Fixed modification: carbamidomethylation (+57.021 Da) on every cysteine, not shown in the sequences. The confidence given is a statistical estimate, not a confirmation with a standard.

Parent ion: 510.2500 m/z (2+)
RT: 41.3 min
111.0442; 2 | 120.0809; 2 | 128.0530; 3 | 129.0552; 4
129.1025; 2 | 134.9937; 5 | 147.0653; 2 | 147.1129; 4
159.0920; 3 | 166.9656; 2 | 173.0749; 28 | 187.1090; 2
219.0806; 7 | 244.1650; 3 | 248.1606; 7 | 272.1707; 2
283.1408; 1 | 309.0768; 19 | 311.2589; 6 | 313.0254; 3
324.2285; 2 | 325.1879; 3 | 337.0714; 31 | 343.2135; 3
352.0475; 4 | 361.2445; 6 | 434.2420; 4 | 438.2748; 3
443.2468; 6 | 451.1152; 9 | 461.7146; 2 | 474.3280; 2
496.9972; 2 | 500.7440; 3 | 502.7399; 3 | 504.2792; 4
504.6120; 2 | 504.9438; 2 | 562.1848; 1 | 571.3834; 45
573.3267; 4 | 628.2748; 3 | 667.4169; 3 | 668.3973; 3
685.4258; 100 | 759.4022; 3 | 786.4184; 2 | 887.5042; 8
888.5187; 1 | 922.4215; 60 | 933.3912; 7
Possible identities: {"[Carbamyl]-MCNPIITK": 0.90}
Elemental formula: C42H74N12O13S2 | Monoisotopic mass: 1018.4940 Da | Precursor mass error: -8.4 ppm | Share of listed intensity explained: 42% | Bond coverage: 6 of 7 | Taxon: Homo sapiens | Measured neutral mass: 1018.485 Da | Residues the ladder does not order: M1-C2
Marked peaks: 129.1025 = y1-H2O, 147.1129 = y1, 248.1606 = y2, 324.2285 = int. PII, 325.1879 = int. NPI, 343.2135 = y6(2+), 361.2445 = y3, 438.2748 = int. NPII, 474.3280 = y4, 571.3834 = y5, 667.4169 = y6-H2O, 668.3973 = y6-NH3, 685.4258 = y6

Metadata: The material is from Homo sapiens. Peptides were fragmented with HCD.